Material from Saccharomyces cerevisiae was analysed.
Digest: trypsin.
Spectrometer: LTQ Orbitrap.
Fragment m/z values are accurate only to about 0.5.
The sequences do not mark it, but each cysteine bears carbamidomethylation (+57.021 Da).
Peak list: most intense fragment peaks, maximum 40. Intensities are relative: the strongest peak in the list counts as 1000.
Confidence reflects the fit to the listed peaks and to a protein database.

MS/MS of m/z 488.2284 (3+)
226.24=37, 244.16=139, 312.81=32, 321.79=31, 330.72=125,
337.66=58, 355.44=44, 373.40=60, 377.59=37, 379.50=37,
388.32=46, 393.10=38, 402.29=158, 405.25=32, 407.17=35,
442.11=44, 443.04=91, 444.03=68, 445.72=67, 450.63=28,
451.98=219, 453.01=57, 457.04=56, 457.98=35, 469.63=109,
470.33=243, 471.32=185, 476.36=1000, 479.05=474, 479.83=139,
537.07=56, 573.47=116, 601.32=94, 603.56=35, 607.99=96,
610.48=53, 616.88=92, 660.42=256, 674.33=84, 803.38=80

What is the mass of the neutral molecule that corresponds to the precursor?
With 1.00728 as the proton mass, (m/z − 1.00728) × 3 = 1461.663 Da.

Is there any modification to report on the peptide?
Nope.

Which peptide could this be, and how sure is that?
DDKEWESSIEPK (secure, 99%)

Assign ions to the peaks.
226.24: y2-18, 244.16: y2, 330.72: y6^2, 337.66: b5^2, 373.40: y3, 402.29: b6^2, 445.72: b7^2, 470.33: b4-18, 573.47: y5, 601.32: b10-18^2, 607.99: y10-18^2, 610.48: b10^2, 616.88: y10^2, 660.42: y6, 674.33: b5 or y11^2, 803.38: b6